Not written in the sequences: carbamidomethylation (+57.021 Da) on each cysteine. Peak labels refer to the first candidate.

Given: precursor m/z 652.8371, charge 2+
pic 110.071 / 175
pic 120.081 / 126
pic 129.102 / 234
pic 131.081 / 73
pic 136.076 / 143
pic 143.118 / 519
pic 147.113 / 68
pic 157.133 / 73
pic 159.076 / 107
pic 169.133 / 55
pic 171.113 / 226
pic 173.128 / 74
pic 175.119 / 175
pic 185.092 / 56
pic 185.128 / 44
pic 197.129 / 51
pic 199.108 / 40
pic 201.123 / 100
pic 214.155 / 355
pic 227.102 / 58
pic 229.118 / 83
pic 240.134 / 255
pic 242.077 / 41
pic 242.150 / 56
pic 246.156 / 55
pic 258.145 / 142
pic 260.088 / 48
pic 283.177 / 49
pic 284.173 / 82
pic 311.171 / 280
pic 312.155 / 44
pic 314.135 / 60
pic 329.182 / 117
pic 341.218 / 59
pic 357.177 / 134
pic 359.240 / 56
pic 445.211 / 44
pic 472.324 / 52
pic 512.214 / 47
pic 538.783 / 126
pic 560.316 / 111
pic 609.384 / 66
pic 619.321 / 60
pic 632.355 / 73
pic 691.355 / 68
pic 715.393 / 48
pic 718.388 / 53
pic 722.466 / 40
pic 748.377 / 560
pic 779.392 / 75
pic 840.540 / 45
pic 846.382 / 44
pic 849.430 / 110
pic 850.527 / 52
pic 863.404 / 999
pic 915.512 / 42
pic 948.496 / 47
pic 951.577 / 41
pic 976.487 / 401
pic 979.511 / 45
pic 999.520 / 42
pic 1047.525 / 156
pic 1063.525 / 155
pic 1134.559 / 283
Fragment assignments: 175.119 y_1 +R, 246.156 y_2 +A, 359.240 y_3 +I, 560.316 y_5 +NS, 691.355 y_6 +M, 748.377 y_7 +G, 863.404 y_8 +D, 976.487 y_9 +I, 1047.525 y_10 +A, 1134.559 y_11 +S, 171.113 b_2 +GI, 258.145 b_3 +S, 329.182 b_4 +A, 846.382 y_8-NH3, 240.134 b_3-H2O, 311.171 b_4-H2O, 143.118 a_2, 131.081 internal SA-CO, 157.133 internal AI-CO, 159.076 internal SA, 173.128 internal IS-CO, 185.128 internal AI, 201.123 internal IS, 229.118 internal ID, 357.177 internal AIDG
Best match: GISAIDGMNSIAR
Certainty: 0.99
PTMs: none
Elemental formula: C53H93N17O19S
Calculated monoisotopic mass: 1303.6554 Da
Precursor mass error: +3.2 ppm
Explained intensity: 63%
Taxon: Bos taurus
Order not fixed by the main ion series: G1-I2, N9-S10

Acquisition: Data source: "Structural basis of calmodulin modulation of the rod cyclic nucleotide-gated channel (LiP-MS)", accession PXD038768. Taxon: Bos taurus. The protease here was trypsin. Spectra from Orbitrap Exploris 480, fragmentation method HCD.